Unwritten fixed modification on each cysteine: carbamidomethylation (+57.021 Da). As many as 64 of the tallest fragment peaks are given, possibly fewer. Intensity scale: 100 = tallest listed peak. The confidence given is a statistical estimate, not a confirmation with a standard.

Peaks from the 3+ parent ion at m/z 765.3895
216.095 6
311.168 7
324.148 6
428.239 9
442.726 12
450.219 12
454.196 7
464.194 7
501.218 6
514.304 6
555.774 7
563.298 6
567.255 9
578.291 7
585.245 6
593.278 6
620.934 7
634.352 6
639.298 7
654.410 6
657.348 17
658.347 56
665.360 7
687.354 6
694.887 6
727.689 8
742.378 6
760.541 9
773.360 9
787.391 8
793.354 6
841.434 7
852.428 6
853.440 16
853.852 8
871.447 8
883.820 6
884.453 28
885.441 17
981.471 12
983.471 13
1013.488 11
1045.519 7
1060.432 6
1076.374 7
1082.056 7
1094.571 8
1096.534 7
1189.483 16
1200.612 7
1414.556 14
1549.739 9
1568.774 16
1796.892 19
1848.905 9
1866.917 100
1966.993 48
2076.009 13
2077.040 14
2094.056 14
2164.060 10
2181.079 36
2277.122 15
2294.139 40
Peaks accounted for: 450.219 = y4 | 563.298 = y5 | 852.428 = y8 | 981.471 = y9 | 1094.571 = y10 | 1866.917 = y17 | 2094.056 = y19 | 2181.079 = y20 | 1200.612 = b11 | 657.348 = b12^2 | 1549.739 = y14-H2O | 1848.905 = y17-H2O | 2076.009 = y19-H2O | 2077.040 = y19-NH3 | 2164.060 = y20-NH3 | 311.168 = b3-H2O
Putative IDs:
1. LSQVADISEKELESTTLTSDK | 90%
Mods: none
Chemical formula: C96H164N24O40
Calculated monoisotopic mass: 2293.1537 Da
Precursor error: -3.0 ppm
Bonds covered: 8 of 20
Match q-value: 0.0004
Order not fixed by the main ion series: Q3-V4, A5-E11, S14-T16, T18-K21

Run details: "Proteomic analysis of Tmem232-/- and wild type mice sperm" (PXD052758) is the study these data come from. Organism: Mus musculus. The sample: material: sperm from caudal epididymis; time: 8 weeks old; multiplexed genotypes: Tmem232 knockout and wild type. The sample was digested using trypsin. For these measurements the instrument was timsTOF Pro. Fragment m/z values are singly charged equivalents where a charge could be assigned, and as recorded otherwise.